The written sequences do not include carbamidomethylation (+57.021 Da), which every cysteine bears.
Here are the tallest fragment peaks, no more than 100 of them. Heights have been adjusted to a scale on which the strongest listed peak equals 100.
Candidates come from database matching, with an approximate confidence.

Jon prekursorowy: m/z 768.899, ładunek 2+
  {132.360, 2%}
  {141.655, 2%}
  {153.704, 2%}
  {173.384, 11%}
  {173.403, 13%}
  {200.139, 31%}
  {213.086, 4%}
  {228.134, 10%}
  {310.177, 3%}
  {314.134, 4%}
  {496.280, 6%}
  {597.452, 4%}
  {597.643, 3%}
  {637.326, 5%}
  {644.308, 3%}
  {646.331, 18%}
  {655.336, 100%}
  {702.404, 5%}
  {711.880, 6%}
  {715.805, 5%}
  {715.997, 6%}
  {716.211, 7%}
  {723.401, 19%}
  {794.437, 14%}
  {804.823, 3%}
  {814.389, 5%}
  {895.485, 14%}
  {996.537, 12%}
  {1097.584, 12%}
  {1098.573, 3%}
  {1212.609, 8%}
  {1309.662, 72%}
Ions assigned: nothing assigned
Candidate peptides: no peptide assigned

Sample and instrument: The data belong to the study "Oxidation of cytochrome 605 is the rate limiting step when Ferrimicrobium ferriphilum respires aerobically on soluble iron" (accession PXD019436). Species: Ferrimicrobium acidiphilum DSM 19497. The proteins underwent trypsin digestion. Fragmentation was carried out by HCD, with Orbitrap Fusion as the instrument.